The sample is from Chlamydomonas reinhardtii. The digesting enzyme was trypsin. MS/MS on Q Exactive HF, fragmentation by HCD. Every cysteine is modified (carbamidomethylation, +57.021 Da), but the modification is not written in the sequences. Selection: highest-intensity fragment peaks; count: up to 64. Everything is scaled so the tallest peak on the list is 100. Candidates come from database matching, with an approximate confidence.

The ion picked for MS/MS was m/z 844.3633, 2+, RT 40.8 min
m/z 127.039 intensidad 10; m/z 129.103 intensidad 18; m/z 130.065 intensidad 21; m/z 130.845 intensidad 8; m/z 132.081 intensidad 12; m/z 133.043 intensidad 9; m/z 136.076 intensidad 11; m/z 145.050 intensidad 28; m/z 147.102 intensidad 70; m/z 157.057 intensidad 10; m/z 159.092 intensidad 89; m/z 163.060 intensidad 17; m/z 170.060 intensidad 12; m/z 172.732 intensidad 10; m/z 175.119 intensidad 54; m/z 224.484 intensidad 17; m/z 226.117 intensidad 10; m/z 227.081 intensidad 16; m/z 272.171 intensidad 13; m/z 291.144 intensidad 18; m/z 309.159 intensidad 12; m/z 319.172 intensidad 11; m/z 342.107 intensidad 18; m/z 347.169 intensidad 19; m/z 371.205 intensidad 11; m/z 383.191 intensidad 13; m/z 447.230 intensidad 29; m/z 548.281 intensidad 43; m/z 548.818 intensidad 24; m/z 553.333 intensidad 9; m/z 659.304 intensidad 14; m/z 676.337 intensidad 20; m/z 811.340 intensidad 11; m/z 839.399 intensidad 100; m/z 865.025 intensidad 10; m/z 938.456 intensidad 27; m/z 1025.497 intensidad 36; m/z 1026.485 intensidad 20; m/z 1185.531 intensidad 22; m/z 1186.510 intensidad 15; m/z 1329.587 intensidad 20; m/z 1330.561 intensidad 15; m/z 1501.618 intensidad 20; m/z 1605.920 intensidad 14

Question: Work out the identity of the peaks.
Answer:
| m/z | ion |
|---|---|
| 839.40 | y8 |
| 159.09 | immonium W |
| 175.12 | y1 |
| 548.28 | y6 |
| 1025.50 | y10 |
| 447.23 | y5 |
| 1185.53 | y11 |
| 676.34 | y7 |
| 1329.59 | y13 |
| 1501.62 | y15 |
| 659.30 | y7-17 |
| 319.17 | y3 |
| 136.08 | immonium Y |
| 133.04 | immonium C(cam) |

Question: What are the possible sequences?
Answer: WGDGSCSVYQTGAGSR
Confidence: almost certain

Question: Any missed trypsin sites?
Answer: None.

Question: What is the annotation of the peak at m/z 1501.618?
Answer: m/z 1501.618 is y15: the last 15 residues (GDGSCSVYQTGAGSR), charge 1+.

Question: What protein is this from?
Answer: Uncharacterized protein (CHLRE_16g654800v5, A0A2K3CT47), residues 1318 to 1333.